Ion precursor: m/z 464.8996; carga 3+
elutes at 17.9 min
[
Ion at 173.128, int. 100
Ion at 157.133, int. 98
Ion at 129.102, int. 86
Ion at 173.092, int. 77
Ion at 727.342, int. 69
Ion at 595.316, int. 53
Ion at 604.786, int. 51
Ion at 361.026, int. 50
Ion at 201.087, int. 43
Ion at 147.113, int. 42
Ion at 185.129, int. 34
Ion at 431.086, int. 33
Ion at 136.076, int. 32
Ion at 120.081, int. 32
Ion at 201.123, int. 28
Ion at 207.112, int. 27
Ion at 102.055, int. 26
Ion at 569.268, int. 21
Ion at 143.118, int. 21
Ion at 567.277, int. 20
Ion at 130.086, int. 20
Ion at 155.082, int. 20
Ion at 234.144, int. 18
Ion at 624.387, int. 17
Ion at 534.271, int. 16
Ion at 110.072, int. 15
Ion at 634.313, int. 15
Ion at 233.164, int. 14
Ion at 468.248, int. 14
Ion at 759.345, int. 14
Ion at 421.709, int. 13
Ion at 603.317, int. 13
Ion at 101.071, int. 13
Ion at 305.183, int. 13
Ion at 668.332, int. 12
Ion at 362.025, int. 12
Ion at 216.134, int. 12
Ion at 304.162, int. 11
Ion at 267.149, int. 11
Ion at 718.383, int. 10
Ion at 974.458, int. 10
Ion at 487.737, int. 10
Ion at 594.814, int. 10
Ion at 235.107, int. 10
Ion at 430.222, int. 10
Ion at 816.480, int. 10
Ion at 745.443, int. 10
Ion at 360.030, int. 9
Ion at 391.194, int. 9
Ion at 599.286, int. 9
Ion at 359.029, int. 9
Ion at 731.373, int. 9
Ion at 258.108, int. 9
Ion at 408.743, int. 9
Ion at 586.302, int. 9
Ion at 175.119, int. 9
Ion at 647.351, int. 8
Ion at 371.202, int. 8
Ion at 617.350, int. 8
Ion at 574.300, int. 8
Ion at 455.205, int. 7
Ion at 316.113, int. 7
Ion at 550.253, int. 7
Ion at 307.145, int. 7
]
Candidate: AIAYDQQADRNK (confidence 99%)
Chemical formula: C58H93N19O21
Calculated monoisotopic mass: 1391.6793 Da
Precursor error: -1.7 ppm
Intensity explained: 33%
Bonds covered: 7 of 11
Stretches of unproven order: A1-I2, A8-N11
Marked peaks:
[
Ion at 173.128, int. 100 ?
Ion at 157.133, int. 98 a2
Ion at 129.102, int. 86 y1-H2O
Ion at 173.092, int. 77 ?
Ion at 727.342, int. 69 ?
Ion at 595.316, int. 53 ?
Ion at 604.786, int. 51 y10^2
Ion at 361.026, int. 50 ?
Ion at 201.087, int. 43 ?
Ion at 147.113, int. 42 y1
Ion at 185.129, int. 34 b2
Ion at 431.086, int. 33 ?
Ion at 136.076, int. 32 immonium Y
Ion at 120.081, int. 32 ?
Ion at 201.123, int. 28 ?
Ion at 207.112, int. 27 ?
Ion at 102.055, int. 26 ?
Ion at 569.268, int. 21 y9^2
Ion at 143.118, int. 21 ?
Ion at 567.277, int. 20 ?
Ion at 130.086, int. 20 y1-NH3
Ion at 155.082, int. 20 ?
Ion at 234.144, int. 18 ?
Ion at 624.387, int. 17 ?
Ion at 534.271, int. 16 ?
Ion at 110.072, int. 15 ?
Ion at 634.313, int. 15 ?
Ion at 233.164, int. 14 ?
Ion at 468.248, int. 14 ?
Ion at 759.345, int. 14 ?
Ion at 421.709, int. 13 y7-NH3^2
Ion at 603.317, int. 13 y5
Ion at 101.071, int. 13 immonium Q
Ion at 305.183, int. 13 ?
Ion at 668.332, int. 12 ?
Ion at 362.025, int. 12 ?
Ion at 216.134, int. 12 ?
Ion at 304.162, int. 11 ?
Ion at 267.149, int. 11 ?
Ion at 718.383, int. 10 ?
Ion at 974.458, int. 10 y8
Ion at 487.737, int. 10 y8^2
Ion at 594.814, int. 10 ?
Ion at 235.107, int. 10 ?
Ion at 430.222, int. 10 y7^2
Ion at 816.480, int. 10 ?
Ion at 745.443, int. 10 ?
Ion at 360.030, int. 9 ?
Ion at 391.194, int. 9 ?
Ion at 599.286, int. 9 ?
Ion at 359.029, int. 9 ?
Ion at 731.373, int. 9 y6
Ion at 258.108, int. 9 ?
Ion at 408.743, int. 9 ?
Ion at 586.302, int. 9 y5-NH3
Ion at 175.119, int. 9 ?
Ion at 647.351, int. 8 ?
Ion at 371.202, int. 8 ?
Ion at 617.350, int. 8 ?
Ion at 574.300, int. 8 ?
Ion at 455.205, int. 7 ?
Ion at 316.113, int. 7 ?
Ion at 550.253, int. 7 ?
Ion at 307.145, int. 7 ?
]

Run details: Digestion enzyme: trypsin.